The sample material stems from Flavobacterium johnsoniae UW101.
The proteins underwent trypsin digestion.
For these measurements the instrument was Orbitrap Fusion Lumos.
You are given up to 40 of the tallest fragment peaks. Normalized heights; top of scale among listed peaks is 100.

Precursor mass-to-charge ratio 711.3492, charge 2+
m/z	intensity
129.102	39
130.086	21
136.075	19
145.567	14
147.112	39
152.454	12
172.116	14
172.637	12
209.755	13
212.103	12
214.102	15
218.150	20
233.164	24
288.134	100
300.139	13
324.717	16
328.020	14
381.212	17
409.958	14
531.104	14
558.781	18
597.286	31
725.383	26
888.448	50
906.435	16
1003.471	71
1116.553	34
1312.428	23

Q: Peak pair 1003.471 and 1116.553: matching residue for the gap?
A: The spacing of 113.082 matches leucine or isoleucine (L/I), whose residue mass is 113.084.

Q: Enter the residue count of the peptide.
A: Number of residues: 12.

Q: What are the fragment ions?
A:
b3-H2O: 288.134
y8: 1003.471
y7: 888.448
y1-H2O: 129.102
y1: 147.112
y9: 1116.553
y5: 597.286
y6: 725.383
y1-NH3: 130.086
y2: 218.150
immonium Y: 136.075
y9 2+: 558.781
y3: 381.212

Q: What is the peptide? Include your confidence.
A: GTFLDYKTDYAK, high, 99%

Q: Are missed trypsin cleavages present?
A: It contains 1, located after K7.

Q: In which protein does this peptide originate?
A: Hypothetical lipoprotein (Fjoh_4978, A5F9Z8), residues 94 to 105.